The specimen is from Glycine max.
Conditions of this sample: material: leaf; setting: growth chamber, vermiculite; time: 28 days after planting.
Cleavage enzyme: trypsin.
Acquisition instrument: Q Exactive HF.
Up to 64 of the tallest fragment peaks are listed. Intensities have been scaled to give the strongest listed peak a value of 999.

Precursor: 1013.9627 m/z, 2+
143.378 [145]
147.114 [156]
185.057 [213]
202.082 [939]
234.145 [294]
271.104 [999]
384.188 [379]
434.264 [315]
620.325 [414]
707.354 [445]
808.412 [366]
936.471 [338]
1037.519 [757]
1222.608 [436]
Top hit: NSSLSNSDGQTGATSGESLSK
Posterior probability: 98%
Modifications: none | Formula: C78H131N25O38 | Explained intensity: 98% | Bond coverage: 10 of 20 | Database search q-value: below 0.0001 | Species: Glycine max | Neutral mass: 2025.911 Da | Order taken from the database: N1-S2, S3-D8, G9-Q10, G12-A13, G16-E17, S18-L19
Ions assigned:
147.114 y1
185.057 b2-17
202.082 b2
234.145 y2
271.104 b3-18
384.188 b4-18
434.264 y4
620.325 y6
707.354 y7
808.412 y8
936.471 y10
1037.519 y11
1222.608 y13